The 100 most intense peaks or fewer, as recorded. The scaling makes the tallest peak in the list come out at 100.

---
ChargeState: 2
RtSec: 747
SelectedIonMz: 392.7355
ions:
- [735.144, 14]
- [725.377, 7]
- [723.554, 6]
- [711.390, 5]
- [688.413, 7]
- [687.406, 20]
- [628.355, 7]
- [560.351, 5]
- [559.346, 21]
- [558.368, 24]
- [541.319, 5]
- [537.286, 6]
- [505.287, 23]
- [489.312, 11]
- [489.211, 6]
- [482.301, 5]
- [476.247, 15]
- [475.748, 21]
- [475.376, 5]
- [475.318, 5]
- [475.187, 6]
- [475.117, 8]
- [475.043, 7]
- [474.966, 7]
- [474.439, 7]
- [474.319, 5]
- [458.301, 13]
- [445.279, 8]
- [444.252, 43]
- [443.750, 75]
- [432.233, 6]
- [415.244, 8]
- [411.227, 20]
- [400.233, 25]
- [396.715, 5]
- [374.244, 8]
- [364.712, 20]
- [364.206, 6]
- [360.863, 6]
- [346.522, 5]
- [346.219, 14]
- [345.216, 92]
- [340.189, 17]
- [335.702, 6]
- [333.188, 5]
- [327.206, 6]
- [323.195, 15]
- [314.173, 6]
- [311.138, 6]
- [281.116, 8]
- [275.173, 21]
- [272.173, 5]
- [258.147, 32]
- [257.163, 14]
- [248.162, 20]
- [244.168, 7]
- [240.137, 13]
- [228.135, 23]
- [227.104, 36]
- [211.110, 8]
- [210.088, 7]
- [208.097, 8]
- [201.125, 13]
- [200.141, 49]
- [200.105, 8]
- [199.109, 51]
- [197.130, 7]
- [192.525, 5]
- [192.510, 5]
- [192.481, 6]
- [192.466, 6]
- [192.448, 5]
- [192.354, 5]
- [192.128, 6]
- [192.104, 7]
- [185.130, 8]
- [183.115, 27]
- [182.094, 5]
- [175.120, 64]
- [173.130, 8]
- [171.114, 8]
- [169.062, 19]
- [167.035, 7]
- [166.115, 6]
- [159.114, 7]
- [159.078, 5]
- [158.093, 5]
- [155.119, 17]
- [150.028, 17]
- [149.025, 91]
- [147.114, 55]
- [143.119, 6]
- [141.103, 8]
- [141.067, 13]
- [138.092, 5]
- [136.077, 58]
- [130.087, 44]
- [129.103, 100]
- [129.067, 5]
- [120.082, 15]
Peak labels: 147.114 y1 +K, 275.173 y2 +Q, 374.244 y3 +V, 445.279 y4 +A, 558.368 y5 +L, 687.406 y6 +E, 227.104 b2 +PE, 340.189 b3 +L, 411.227 b4 +A, 129.103 y1-H2O, 130.087 y1-NH3, 257.163 y2-H2O, 258.147 y2-NH3, 199.109 a2, 314.173 internal ELA, 688.413 y6 M+1
Peptide call: PELAVQK
Assignment confidence: high, 99%
Formula: C35H61N9O11
Precursor mass error: +9.4 ppm
Intensity explained: 28%
Protein: 26S proteasome non-ATPase regulatory subunit 7 (PSMD7, P51665)
Position in protein: 2-8
Species: Homo sapiens
Measured neutral mass: 783.456 Da

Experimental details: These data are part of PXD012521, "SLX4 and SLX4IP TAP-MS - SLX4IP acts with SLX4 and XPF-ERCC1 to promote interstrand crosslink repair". Derived from Homo sapiens. Recorded for this sample: strain: HEK293T; material: cells; treatment: untreated; extract: tandem affinity purification (streptavidin and S-protein beads). enzyme=trypsin. Precursors were fragmented using HCD; instrument: Q Exactive.